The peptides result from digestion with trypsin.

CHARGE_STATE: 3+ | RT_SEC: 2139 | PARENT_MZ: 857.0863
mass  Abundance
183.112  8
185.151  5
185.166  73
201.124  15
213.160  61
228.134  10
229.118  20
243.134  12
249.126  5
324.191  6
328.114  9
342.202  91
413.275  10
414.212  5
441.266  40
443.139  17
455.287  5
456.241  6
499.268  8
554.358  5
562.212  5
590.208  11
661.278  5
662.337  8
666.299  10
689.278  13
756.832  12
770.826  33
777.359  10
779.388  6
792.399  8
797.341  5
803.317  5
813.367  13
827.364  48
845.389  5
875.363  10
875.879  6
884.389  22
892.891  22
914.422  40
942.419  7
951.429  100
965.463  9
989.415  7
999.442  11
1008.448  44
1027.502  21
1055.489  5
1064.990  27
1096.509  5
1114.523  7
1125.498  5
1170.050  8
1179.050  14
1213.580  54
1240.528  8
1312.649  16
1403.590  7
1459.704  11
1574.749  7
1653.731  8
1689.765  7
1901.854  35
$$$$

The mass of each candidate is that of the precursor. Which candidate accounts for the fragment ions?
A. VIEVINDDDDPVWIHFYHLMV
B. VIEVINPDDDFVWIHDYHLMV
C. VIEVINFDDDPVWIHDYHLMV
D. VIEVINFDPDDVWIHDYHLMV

B, namely VIEVINPDDDFVWIHDYHLMV.

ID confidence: 99%
Interpreted peaks: [(951.429, "y15++"), (342.202, "b3+"), (185.166, "a2+"), (213.160, "b2+"), (1213.580, "y9+"), (1008.448, "y16++"), (914.422, "y7+"), (441.266, "b4+"), (1901.854, "y15+"), (1064.990, "y17++"), (1027.502, "y8+"), (229.118, "internal EV"), (443.139, "internal PDDD"), (1312.649, "y10+"), (201.124, "internal EV-CO"), (1179.050, "y19++"), (689.278, "internal PDDDFV"), (243.134, "internal IE"), (1459.704, "y11+"), (590.208, "internal PDDDF"), (999.442, "y16-H2O++"), (413.275, "a4+"), (228.134, "internal IN"), (777.359, "y6+"), (328.114, "internal PDD"), (499.268, "y4+"), (1170.050, "y19-H2O++"), (662.337, "y5+"), (1689.765, "y13+"), (942.419, "y15-H2O++"), (1574.749, "y12+"), (1114.523, "y18++"), (324.191, "b3-H2O+"), (249.126, "y2+"), (554.358, "b5+"), (414.212, "internal YHL"), (455.287, "internal IEVI"), (845.389, "y13++")]